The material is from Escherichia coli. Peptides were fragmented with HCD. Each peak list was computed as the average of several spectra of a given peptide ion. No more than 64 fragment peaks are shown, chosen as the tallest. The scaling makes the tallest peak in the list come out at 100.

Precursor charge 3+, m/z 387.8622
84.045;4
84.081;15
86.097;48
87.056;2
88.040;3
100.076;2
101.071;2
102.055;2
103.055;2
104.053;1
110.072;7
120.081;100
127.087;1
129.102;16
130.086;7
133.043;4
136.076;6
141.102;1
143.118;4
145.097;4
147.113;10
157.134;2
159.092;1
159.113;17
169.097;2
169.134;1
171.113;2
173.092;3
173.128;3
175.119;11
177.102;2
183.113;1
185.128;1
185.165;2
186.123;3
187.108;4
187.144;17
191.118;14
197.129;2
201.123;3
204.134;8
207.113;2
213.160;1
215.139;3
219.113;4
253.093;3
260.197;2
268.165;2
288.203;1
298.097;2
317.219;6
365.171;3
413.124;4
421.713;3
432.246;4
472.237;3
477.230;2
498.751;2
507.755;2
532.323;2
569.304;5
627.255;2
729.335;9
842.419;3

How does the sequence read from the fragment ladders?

The neutral mass calculated from the precursor m/z 387.8622 and charge 3+ is 1160.565 Da.

The y ladder begins at 19.018 (water plus a proton) and is read from the C-terminus:
y1 147.113: +128.095 = K
y2 204.134: +57.021 = G
y3 317.219: +113.085 = L/I
y4 432.246: +115.027 = D
y5 569.304: +137.058 = H
y ion 729.335: +160.031 = a gap, perhaps C + G
y ion 842.419: +113.084 = L/I
Delta mass, final y ion to intact peptide (MH+): 319.15 = a gap, perhaps R + Y

These steps get as far as [319.15 Da]L[160.031 Da]HDLGK, leaving the gaps open. L = Leu or Ile.

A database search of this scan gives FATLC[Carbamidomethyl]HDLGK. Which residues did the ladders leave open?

319.15: FAT, 319.153 by calculation
160.031: C[Carbamidomethyl], 160.031 by calculation
Whole peptide: calculated 1160.565 Da, measured 1160.565.

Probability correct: 99%
Ions assigned: 84.081: imm. K-17; 86.097: imm. L/I; 88.040: imm. D; 110.072: imm. H; 120.081: imm. F; 129.102: y1-18; 130.086: y1-17; 133.043: imm. C(cam); 143.118: int LG-28; 145.097: int AT-28; 147.113: y1; 159.113: y3^2; 171.113: int LG; 173.092: int AT; 186.123: y2-18; 187.108: y2-17; 187.144: int TL-28; 191.118: a2; 197.129: int TL-18; 204.134: y2; 215.139: int TL; 219.113: b2; 253.093: int HD; 298.097: int C[Carbamidomethyl]H; 317.219: y3; 365.171: y6^2; 413.124: int C[Carbamidomethyl]HD; 421.713: y7^2; 432.246: y4; 472.237: y8^2; 498.751: y9-18^2; 507.755: y9^2; 569.304: y5; 729.335: y6; 842.419: y7